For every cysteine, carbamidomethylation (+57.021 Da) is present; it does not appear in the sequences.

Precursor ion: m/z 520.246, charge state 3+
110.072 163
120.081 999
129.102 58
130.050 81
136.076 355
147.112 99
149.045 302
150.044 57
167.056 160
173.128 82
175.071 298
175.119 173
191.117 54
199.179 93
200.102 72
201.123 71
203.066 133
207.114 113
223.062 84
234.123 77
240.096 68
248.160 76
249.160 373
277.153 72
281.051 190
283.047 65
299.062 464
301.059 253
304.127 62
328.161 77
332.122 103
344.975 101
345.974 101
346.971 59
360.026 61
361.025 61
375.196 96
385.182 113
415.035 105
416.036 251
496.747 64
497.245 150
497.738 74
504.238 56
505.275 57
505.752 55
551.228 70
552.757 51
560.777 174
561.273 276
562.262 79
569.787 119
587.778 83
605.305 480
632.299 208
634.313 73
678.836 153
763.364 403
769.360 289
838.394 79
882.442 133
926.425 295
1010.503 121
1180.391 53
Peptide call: DSFAQQLHQEAER
Estimated probability: 99%
Modified residues: none
Formula: C65H99N21O24
Calculated mass: 1557.7172 Da
Bonds covered: 10 of 12
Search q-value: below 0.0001
What each peak is:
  110.072 imm H
  120.081 imm F
  175.071 a2
  175.119 y1
  200.102 int AQ
  203.066 b2
  328.161 int AQQ
  332.122 b3-H2O
  375.196 y3
  385.182 y6++
  496.747 y8-H2O++
  497.245 y8-NH3++
  504.238 y4
  505.752 y8++
  560.777 y9-H2O++
  561.273 y9-NH3++
  569.787 y9++
  605.305 y10++
  632.299 y5
  678.836 y11++
  769.360 y6
  882.442 y7
  1010.503 y8

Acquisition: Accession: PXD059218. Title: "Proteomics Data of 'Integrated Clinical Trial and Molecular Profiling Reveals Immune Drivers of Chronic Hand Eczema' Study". The sample was sourced from Homo sapiens. The sample: material: skin. Digested with trypsin. Spectra were recorded on Orbitrap Exploris 480 using HCD fragmentation.